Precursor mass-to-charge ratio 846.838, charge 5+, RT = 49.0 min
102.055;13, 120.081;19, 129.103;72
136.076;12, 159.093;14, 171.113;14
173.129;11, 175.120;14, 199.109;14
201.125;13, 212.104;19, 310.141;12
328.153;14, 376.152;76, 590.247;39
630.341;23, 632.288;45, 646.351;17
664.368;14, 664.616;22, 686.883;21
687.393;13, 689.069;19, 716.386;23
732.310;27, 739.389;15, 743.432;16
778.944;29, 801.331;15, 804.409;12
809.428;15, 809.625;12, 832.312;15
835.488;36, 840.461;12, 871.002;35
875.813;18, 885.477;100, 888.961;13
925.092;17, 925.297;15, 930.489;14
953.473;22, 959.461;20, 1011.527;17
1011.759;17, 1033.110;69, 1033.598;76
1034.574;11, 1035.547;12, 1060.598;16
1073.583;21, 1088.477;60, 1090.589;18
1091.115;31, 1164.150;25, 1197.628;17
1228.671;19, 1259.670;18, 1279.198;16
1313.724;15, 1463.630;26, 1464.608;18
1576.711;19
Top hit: MYTHVPTEEPYDIPTEFDPNLALAIIWGKDLEEVKR
Match confidence: probable
PTMs: none; Calculated monoisotopic mass: 4229.1031 Da; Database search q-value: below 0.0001; Source protein: biotin carboxylase (DVU_2226, Q729X1); Protein positions: 398-433; Precursor neutral mass: 4229.154 Da
Peak labels: y23+++ 885.477 | int(PYD) 376.152 | y18++ 1033.110 | b9 1088.477 | b5 632.288 | int(PTEFD) 590.247 | y14++ 835.488 | y15++ 871.002 | y13++ 778.944 | b12++ 732.310 | b12 1463.630 | y20++ 1164.150 | y10++ 630.341 | y9 1073.583 | y11++ 686.883 | y18+++ 689.069 | int(PN) 212.104 | Imm-F 120.081 | y21++ 1228.671 | b13 1576.711 | y19++ 1090.589 | y10 1259.670 | y12++ 743.432 | y22++ 1279.198 | int(PT) 199.109 | int(PT-CO) 171.113 | int(PTE) 328.153 | Imm-W 159.093 | y1 175.120 | Imm-E 102.055 | Imm-Y 136.076 | int(PTE-H2O) 310.141

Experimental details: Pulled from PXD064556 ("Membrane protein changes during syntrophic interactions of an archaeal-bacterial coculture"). Species listed for the study: Nitratidesulfovibrio vulgaris str. Hildenborough and Methanococcus maripaludis S2. Conditions of this sample: material: whole cells; medium: CCMA medium, anaerobic, 37 °C; time: stationary phase. The protease used was trypsin. Spectra were acquired by HCD fragmentation; the instrument was Orbitrap Exploris 480.